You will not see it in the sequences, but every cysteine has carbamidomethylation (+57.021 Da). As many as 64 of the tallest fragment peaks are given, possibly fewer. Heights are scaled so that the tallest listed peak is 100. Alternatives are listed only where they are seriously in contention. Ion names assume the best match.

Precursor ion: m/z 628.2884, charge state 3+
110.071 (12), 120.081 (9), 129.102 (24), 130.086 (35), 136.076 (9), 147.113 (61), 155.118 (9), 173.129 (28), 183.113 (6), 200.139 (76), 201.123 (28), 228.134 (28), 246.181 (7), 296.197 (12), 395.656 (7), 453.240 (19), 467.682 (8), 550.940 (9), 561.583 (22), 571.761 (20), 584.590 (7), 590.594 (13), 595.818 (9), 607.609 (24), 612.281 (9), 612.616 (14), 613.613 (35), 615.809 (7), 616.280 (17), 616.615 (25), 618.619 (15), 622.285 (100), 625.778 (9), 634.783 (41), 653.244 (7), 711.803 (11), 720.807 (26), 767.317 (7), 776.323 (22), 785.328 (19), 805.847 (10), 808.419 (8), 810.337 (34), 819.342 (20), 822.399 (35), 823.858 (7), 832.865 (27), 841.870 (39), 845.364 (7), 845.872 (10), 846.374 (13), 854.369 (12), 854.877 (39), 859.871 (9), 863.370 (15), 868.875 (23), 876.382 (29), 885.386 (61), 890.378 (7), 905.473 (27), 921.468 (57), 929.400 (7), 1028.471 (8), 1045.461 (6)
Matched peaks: 147.113 = y1 | 246.181 = y2 | 808.419 = y8 | 905.473 = y9 | 453.240 = y9^2+ | 615.809 = y12^2+ | 720.807 = y14^2+ | 785.328 = y15^2+ | 841.870 = y16^2+ | 561.583 = y16^3+ | 885.386 = y17^2+ | 590.594 = y17^3+ | 201.123 = b2 | 653.244 = b6 | 395.656 = b7^2+ | 819.342 = b16^2+ | 868.875 = b17^2+ | 129.102 = y1-H2O | 130.086 = y1-NH3 | 711.803 = y14-H2O^2+ | 776.323 = y15-H2O^2+ | 832.865 = y16-H2O^2+ | 876.382 = y17-H2O^2+ | 183.113 = b2-H2O | 296.197 = b3-H2O | 810.337 = b16-H2O^2+ | 859.871 = b17-H2O^2+ | 173.129 = a2 | 622.285 = precursor-H2O^3+ | 110.071 = H immonium | 136.076 = Y immonium
Suggested sequence: LSLEGDHSTPPSAYGSVK and a calcium ion in place of two protons (+37.947 Da), position not fixed by the fragments
Posterior probability: 0.90
Precursor neutral mass: 1881.843 Da

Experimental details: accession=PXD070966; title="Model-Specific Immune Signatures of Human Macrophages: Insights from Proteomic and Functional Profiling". The specimen is from Homo sapiens. Sample details: material: PBMC-derived macrophages; treatment: untreated; time: 48 h; medium: RPMI-1640 with 5% human serum and M-CSF. enzyme=trypsin. Which instrument and fragmentation? Orbitrap Exploris 480 and HCD.